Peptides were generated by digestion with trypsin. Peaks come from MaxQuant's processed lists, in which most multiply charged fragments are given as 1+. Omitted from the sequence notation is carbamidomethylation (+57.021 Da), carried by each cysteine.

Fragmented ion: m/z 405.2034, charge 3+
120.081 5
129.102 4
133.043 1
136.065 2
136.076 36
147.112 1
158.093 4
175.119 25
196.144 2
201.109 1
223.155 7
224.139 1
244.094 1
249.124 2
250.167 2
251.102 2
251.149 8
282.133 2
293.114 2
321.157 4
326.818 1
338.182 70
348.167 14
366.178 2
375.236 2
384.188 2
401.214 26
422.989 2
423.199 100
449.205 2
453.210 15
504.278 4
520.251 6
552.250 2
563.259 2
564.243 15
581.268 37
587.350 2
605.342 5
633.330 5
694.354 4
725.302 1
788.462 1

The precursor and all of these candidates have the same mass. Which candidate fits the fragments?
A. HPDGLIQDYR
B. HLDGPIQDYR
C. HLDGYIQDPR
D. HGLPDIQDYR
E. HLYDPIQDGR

Which one? B, HLDGPIQDYR.

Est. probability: 0.99
Assigned peaks:
immonium Y: 136.076
y1-NH3+: 158.093
y1+: 175.119
a2+: 223.155
internal-QD: 244.094
b2+: 251.149
y4-H2O++: 282.133
y2-NH3+: 321.157
y2+: 338.182
b3-H2O+: 348.167
b3+: 366.178
b4+: 423.199
y3+: 453.210
b5+: 520.251
y4-H2O+: 563.259
y4-NH3+: 564.243
y4+: 581.268
a6+: 605.342
b6+: 633.330
y5+: 694.354